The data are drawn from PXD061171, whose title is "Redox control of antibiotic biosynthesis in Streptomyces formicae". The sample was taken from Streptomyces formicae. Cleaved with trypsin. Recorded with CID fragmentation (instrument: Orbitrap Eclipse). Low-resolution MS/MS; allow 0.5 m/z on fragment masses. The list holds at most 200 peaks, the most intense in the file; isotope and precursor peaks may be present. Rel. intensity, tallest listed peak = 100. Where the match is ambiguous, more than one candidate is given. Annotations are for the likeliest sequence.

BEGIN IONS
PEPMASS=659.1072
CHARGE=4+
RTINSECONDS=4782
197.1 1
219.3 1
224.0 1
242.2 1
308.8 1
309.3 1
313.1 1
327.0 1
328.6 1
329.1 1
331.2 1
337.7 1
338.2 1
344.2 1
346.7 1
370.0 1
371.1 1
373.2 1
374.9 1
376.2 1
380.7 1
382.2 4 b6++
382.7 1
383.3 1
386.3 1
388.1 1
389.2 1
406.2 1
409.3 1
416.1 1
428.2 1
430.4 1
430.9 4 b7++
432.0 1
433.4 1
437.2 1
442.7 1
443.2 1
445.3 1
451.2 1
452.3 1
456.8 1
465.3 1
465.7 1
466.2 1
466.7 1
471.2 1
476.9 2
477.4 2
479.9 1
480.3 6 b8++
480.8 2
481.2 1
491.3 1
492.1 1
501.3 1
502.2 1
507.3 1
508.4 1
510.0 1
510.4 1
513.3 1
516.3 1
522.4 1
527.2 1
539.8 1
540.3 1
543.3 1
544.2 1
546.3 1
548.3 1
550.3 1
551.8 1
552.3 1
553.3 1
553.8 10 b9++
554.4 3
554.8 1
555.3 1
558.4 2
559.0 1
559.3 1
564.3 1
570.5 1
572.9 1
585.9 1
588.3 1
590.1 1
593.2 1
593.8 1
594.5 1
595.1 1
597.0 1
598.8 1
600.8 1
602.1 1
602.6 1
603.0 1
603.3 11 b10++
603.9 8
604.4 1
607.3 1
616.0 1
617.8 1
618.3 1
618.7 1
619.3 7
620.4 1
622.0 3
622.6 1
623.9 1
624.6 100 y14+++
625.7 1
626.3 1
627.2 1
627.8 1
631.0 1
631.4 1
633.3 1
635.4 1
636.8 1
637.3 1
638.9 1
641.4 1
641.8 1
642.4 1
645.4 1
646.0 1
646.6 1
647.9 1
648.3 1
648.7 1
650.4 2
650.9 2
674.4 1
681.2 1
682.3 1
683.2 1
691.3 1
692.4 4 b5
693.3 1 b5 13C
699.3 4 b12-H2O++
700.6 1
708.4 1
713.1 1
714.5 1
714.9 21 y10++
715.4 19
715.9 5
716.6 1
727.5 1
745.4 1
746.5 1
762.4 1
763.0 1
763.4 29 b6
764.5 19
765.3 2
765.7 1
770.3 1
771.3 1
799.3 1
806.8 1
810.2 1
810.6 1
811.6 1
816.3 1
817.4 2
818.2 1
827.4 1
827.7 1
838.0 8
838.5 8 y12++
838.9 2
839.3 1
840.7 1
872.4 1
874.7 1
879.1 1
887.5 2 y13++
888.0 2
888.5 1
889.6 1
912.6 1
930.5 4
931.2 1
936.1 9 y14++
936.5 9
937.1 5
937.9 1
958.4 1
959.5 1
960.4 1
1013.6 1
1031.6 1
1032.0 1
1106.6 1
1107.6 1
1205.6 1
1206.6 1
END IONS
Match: (tmtpro)-AGDSGAPVFVPIDTEIDGHK(tmtpro) (90%)
Modified residues: a TMTpro tag on the N-terminus and a TMTpro tag on K20 | Molecular formula: C105[13C]14H187N25[15N]4O37 | Precursor error: +0.1 ppm | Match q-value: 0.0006 | Protein: Streptogrisin-C (Serine protease C) (SGPC) (KY5_0717, A0A291Q2M1) | Location: 200-219 | Protein's organism: Streptomyces formicae | Observed mass: 2632.400 Da